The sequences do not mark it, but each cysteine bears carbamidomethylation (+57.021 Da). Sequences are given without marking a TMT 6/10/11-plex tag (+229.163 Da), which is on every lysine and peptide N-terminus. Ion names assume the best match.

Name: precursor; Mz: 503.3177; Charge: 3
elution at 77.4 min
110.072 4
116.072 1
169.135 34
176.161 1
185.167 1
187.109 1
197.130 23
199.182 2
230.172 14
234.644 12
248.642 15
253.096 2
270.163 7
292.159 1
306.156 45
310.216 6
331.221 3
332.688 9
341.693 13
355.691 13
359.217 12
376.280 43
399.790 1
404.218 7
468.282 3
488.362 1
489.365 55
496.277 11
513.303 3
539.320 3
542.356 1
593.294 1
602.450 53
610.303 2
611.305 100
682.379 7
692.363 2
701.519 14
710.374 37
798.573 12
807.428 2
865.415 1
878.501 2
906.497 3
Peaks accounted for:
110.072  imm(H)
169.135  int VP-CO
197.130  int VP
230.172  intact tag
248.642  b2²⁺
253.096  int HN(+0.98)
306.156  b3²⁺
310.216  int PVI
331.221  a1
355.691  b4²⁺
359.217  b1
376.280  y1
399.790  y5²⁺
404.218  b5²⁺
468.282  a2
489.365  y2
496.277  b2
593.294  b3-H2O
602.450  y3
611.305  b3
682.379  a4
692.363  b4-H2O
701.519  y4
710.374  b4
798.573  y5
807.428  b5
878.501  a6
906.497  b6
Assignment: EHN(+0.98)VPVIIK
Match confidence: firm
Mods: deamidation on N3 | Monoisotopic mass: 1506.9176 Da | Precursor error: +9.1 ppm | Matched intensity: 90% | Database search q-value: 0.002 | Protein: CO dehydrogenase/acetyl-CoA synthase delta subunit, TIM barrel (Dhaf_2796, B8FXA1) | Organism: Desulfitobacterium hafniense | Stretches of unproven order: none

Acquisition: The sample comes from Desulfitobacterium hafniense DCB-2. The sample: strain: DCB-2; material: cells; extract: OFF-Gel peptide fraction; fraction: 05. The peptides result from digestion with trypsin. Precursors were fragmented using HCD; instrument: Orbitrap Fusion Lumos.